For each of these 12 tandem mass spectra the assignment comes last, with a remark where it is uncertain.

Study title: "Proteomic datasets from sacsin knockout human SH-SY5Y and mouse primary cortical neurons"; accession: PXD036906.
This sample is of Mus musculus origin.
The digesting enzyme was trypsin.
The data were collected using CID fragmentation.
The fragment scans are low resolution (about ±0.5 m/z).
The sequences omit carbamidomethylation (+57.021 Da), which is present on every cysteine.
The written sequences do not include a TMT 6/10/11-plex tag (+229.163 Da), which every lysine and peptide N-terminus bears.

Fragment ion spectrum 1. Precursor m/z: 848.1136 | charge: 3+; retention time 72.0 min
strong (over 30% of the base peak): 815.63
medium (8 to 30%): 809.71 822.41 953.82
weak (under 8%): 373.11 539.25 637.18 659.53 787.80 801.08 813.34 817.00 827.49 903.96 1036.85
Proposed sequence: TLEPVRPPVVPNDYVPS[Phospho]PTR, probability 85% / TLEPVRPPVVPNDYVPSPT[Phospho]R, probability 5%
Localization is not certain.
Calculated mass: 2541.3195 Da; Protein match: Abl interactor 2 (Abi2, P62484); Taxon: Mus musculus
Interpreted peaks (top candidate): 637.18 y5, 809.71 y14^2+, 822.41 b13^2+, 953.82 b15^2+ +YV, 539.25 y5-98, 813.34 b13-18^2+, 1036.85 b17-98^2+, 815.63 precursor-98^3+

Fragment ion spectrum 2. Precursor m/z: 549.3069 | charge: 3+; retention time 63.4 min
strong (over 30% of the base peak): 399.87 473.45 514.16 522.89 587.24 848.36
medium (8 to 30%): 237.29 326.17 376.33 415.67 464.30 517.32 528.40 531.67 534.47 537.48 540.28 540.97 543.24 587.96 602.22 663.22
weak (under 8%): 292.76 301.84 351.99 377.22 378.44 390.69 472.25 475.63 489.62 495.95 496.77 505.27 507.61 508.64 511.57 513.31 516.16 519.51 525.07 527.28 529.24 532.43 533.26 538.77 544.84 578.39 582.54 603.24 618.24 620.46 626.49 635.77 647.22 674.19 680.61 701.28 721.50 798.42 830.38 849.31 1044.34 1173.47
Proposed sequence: DSLESSPVEPK, probability 99%
Calculated mass: 1644.8976 Da; Protein match: Ankyrin-2 (Ank2, Q8C8R3); Taxon: Mus musculus
Interpreted peaks: 376.33 y1 +K, 237.29 y2^2+ +P, 602.22 y3 +E, 701.28 y4 +V, 798.42 y5 +P, 399.87 y5^2+, 674.19 b4, 848.36 b6 +SS, 1044.34 b8 +PV, 522.89 b8^2+, 1173.47 b9 +E, 587.24 b9^2+, 635.77 b10^2+ +P, 527.28 b3-18, 830.38 b6-18, 415.67 b6-18^2+, 464.30 b7-18^2+, 514.16 b8-18^2+, 517.32 a3, 473.45 b7^2+ or y2, 603.24 y3 isotope, 849.31 b6 isotope

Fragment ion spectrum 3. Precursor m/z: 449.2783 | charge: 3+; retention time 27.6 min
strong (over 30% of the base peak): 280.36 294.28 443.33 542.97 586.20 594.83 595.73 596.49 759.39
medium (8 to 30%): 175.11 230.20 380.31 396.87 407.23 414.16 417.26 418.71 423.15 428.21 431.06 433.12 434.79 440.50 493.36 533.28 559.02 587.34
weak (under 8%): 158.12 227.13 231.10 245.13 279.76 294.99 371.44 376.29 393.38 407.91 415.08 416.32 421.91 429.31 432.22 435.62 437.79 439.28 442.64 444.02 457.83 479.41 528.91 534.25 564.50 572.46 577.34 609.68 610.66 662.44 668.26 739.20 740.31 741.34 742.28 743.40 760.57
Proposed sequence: KPETAVSR, probability 99%
Calculated mass: 1344.8131 Da; Protein match: Capping protein-inhibiting regulator of actin dynamics (Cracd, Q5PR69); Taxon: Mus musculus
Interpreted peaks: 175.11 y1 +R, 533.28 y5, 662.44 y6 +E, 759.39 y7 +P, 380.31 y7^2+, 294.28 b1^2+ +K, 407.23 b3^2+ +PE, 457.83 b4^2+ +T, 493.36 b5^2+ +A, 542.97 b6^2+ +V, 586.20 b7^2+ +S, 443.33 precursor-18^3+, 534.25 y5 isotope, 760.57 y7 isotope

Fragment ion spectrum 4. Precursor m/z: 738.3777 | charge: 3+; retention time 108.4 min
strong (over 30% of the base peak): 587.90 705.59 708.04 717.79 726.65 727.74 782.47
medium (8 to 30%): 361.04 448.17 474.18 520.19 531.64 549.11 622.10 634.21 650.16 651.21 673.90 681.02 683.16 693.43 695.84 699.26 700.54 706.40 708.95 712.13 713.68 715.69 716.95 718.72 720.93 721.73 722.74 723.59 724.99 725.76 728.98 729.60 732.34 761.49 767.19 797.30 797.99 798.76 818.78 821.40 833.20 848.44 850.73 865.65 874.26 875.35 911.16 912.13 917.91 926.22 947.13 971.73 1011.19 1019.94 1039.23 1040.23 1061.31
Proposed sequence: TAGYPEVNIQNFTTSWR, probability 90%
Calculated mass: 2212.1116 Da; Protein match: Spectrin beta chain (Sptbn4, Q8VIE5); Taxon: Mus musculus
Interpreted peaks: 361.04 y2 +WR, 448.17 y3 +S, 549.11 y4 +T, 650.16 y5 +T, 797.30 y6 +F, 911.16 y7 +N, 1039.23 y8 +Q, 520.19 y8^2+, 683.16 y11^2+ +VNI, 622.10 b4, 848.44 b6 +PE, 1061.31 b8 +VN, 587.90 b9^2+ +I, 782.47 b12^2+ +QNF, 1019.94 b16^2+

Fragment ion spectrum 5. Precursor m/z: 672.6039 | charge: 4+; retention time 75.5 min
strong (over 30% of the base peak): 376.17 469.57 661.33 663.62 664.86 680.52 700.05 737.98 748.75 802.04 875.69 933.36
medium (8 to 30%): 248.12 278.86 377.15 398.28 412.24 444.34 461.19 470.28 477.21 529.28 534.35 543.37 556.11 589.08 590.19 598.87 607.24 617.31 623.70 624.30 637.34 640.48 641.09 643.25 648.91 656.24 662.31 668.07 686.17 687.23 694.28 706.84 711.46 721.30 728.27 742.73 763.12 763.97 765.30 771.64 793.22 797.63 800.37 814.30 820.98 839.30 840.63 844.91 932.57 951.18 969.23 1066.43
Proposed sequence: FVLLDDDDAEEEGPKPGLGGR, probability 99%
Calculated mass: 2686.3856 Da; Protein match: Ribosome quality control complex subunit TCF25 (Tcf25, Q8R3L2); Taxon: Mus musculus
Interpreted peaks: 278.86 y6^2+, 598.87 y10^2+, 663.62 y11^2+ +E, 728.27 y12^2+ +E, 820.98 y14^2+ +DA, 932.57 b6, 839.30 b13^2+, 802.04 b12-18^2+

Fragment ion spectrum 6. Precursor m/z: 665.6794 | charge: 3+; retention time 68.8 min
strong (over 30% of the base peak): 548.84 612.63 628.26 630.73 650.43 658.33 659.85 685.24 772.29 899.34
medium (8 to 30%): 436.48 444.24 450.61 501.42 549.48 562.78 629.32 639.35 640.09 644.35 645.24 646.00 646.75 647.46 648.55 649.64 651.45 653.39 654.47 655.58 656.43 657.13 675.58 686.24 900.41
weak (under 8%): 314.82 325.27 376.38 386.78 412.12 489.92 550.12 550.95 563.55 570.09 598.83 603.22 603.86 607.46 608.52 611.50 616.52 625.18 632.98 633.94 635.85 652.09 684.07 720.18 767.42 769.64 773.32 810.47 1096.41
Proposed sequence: AGNWPGSPQVSGPSPATR, probability 90%
Calculated mass: 1994.0173 Da; Protein match: Mediator of RNA polymerase II transcription subunit 14 (Med14, A2ABV5); Taxon: Mus musculus
Interpreted peaks: 628.26 y6, 685.24 y7 +G, 772.29 y8 +S, 386.78 y8^2+, 436.48 y9^2+ +V, 1096.41 y11 +PQ, 548.84 y11^2+, 658.33 b4, 899.34 b7 +PGS, 562.78 b9^2+ +PQ, 612.63 b10^2+ +V, 603.22 b10-18^2+, 646.75 b11-18^2+, 767.42 b14-18^2+, 444.24 y4 or a3, 659.85 precursor-18^3+, 629.32 y6 isotope, 686.24 y7 isotope, 773.32 y8 isotope, 900.41 b7 isotope

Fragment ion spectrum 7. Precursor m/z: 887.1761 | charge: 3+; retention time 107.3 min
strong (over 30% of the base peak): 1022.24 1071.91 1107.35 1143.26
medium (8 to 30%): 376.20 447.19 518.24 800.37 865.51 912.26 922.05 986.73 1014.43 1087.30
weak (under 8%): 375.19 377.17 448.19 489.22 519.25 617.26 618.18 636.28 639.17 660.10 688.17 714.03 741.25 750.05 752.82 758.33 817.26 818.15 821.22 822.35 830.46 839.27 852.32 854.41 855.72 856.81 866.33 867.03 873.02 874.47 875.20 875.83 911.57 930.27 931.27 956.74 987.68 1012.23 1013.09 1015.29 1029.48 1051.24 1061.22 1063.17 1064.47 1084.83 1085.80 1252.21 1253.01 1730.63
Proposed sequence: VLVTVLTSDQTEDVLEAVAAK, probability 99%
Calculated mass: 2658.5097 Da; Protein match: Sorting nexin-17 (Snx17, Q8BVL3); Taxon: Mus musculus
Interpreted peaks: 376.20 y1 +K, 447.19 y2 +A, 518.24 y3 +A, 617.26 y4 +V, 817.26 y6 +EA, 1029.48 y8 +VL, 741.25 b5, 854.41 b6 +L, 758.33 b12^2+, 865.51 b14^2+ +DV, 922.05 b15^2+ +L, 986.73 b16^2+ +E, 1022.24 b17^2+ +A, 1071.91 b18^2+ +V, 1107.35 b19^2+ +A, 1014.43 a8, 800.37 y6-17 or y13-18^2+, 377.17 y1 isotope, 448.19 y2 isotope, 519.25 y3 isotope, 618.18 y4 isotope, 818.15 y6 isotope

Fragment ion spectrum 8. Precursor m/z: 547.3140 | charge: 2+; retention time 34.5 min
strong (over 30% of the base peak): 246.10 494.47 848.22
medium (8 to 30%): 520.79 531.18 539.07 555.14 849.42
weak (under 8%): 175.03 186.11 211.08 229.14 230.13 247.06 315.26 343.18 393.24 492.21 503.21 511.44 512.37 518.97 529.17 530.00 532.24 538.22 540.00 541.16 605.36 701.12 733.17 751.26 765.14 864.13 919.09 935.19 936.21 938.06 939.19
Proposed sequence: YVLQDAR, probability 98%
Calculated mass: 1092.6130 Da; Protein match: YTH domain-containing protein 1 (Ythdc1, E9Q5K9); Taxon: Mus musculus
Interpreted peaks: 175.03 y1 +R, 246.10 y2 +A, 492.21 b2 +YV, 605.36 b3 +L, 848.22 b5 +QD, 229.14 y2-17, 343.18 y3-18, 538.22 precursor-18^2+, 539.07 precursor-17^2+

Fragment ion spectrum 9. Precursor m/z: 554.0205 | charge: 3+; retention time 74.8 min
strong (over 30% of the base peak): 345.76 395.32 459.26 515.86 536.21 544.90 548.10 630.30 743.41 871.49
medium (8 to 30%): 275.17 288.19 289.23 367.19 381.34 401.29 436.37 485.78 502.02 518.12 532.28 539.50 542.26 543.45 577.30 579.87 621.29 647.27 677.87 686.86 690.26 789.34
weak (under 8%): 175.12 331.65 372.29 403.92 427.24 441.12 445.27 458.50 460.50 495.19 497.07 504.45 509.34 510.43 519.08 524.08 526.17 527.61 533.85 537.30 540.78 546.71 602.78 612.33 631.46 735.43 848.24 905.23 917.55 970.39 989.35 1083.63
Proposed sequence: HPLLVQLQTLIR, probability 99%
Calculated mass: 1659.0399 Da; Protein match: Dynein axonemal assembly factor 9 (Dnaaf9, Q7TT23); Taxon: Mus musculus
Interpreted peaks: 175.12 y1 +R, 288.19 y2 +I, 401.29 y3 +L, 630.30 y5 +QT, 372.29 y6^2+ +L, 871.49 y7 +Q, 436.37 y7^2+, 970.39 y8 +V, 485.78 y8^2+, 1083.63 y9 +L, 542.26 y9^2+, 647.27 y11^2+ +PL, 367.19 b1 +H, 577.30 b3 +PL, 289.23 b3^2+, 690.26 b4 +L, 345.76 b4^2+, 789.34 b5 +V, 395.32 b5^2+, 917.55 b6 +Q, 459.26 b6^2+, 515.86 b7^2+ +L, 579.87 b8^2+ +Q, 686.86 b10^2+ +TL, 612.33 y5-18, 427.24 y7-18^2+, 621.29 b9-18^2+, 677.87 b10-18^2+, 743.41 y6 or b11^2+, 548.10 precursor-18^3+, 631.46 y5 isotope

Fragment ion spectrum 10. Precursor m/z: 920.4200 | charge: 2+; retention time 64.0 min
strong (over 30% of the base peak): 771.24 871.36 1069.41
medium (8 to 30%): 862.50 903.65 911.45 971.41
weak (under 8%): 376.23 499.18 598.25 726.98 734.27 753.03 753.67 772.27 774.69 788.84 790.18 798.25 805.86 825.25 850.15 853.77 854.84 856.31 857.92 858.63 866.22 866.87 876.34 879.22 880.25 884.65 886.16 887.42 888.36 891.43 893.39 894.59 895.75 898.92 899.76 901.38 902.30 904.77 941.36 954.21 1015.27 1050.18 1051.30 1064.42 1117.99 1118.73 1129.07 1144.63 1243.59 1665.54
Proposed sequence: LSS[Phospho]VEEDPGANQER, probability 55% / LS[Phospho]SVEEDPGANQER, probability 35%
Localization is not certain.
Protein match: 3-hydroxy-3-methylglutaryl-coenzyme A reductase (Hmgcr, Q01237); Taxon: Mus musculus
Interpreted peaks (top candidate): 771.24 y7, 886.16 y8 +D, 825.25 b5, 954.21 b6 +E, 1069.41 b7 +D, 499.18 b3-98, 598.25 b4-98, 856.31 b6-98, 971.41 b7-98, 871.36 precursor-98^2+, 911.45 precursor-18^2+, 772.27 y7 isotope

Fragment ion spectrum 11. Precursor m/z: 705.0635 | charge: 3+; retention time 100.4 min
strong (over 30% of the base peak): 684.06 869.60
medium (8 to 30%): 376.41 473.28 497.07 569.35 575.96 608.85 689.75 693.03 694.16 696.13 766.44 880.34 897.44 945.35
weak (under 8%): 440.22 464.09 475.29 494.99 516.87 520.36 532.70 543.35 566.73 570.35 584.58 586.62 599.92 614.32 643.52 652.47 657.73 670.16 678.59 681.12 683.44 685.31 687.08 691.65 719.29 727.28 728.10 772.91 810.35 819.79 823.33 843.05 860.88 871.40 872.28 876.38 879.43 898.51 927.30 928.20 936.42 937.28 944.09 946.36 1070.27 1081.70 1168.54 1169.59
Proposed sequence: LLLPGSSPSSPEDEVK, probability 99%
Calculated mass: 2112.1720 Da; Protein match: Protein furry homolog (Fry, E9Q8I9); Taxon: Mus musculus
Interpreted peaks: 475.29 y2 +VK, 719.29 y4 +DE, 945.35 y6 +PE, 473.28 y6^2+, 608.85 y9^2+ +PSS, 652.47 y10^2+ +S, 696.13 y11^2+ +S, 772.91 y13^2+ +PG, 569.35 b3 +LLL, 810.35 b6 +PGS, 897.44 b7 +S, 1081.70 b9 +PS, 1168.54 b10 +S, 869.60 b15^2+, 879.43 b7-18, 575.96 b10-18^2+, 570.35 b3 isotope, 898.51 b7 isotope, 946.36 y6 isotope, 1169.59 b10 isotope

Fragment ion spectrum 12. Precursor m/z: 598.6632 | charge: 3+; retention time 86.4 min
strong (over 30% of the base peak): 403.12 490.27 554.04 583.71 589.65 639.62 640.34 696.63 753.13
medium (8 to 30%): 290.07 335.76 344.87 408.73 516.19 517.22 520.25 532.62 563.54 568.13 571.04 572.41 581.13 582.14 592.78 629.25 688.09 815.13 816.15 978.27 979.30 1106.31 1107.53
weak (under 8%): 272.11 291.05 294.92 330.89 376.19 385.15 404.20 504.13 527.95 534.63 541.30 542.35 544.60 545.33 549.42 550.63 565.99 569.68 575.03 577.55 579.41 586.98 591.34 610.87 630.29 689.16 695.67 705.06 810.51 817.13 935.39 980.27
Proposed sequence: SGNTVQYWLLLDR, probability 99%
Calculated mass: 1792.9675 Da; Protein match: Disheveled-associated activator of morphogenesis 1 (Daam1, Q8BPM0); Taxon: Mus musculus
Interpreted peaks: 290.07 y2 +DR, 403.12 y3 +L, 516.19 y4 +L, 629.25 y5 +L, 815.13 y6 +W, 978.27 y7 +Y, 1106.31 y8 +Q, 554.04 y8^2+, 688.09 b5, 816.15 b6 +Q, 979.30 b7 +Y, 583.71 b8^2+ +W, 639.62 b9^2+ +L, 696.63 b10^2+ +L, 753.13 b11^2+ +L, 810.51 b12^2+ +D, 385.15 y3-18, 571.04 b4-18, 408.73 b6^2+ or y6^2+, 490.27 b7^2+ or y7^2+, 592.78 precursor-18^3+, 404.20 y3 isotope, 517.22 y4 isotope, 630.29 y5 isotope, 689.16 b5 isotope, 817.13 b6 isotope, 980.27 b7 isotope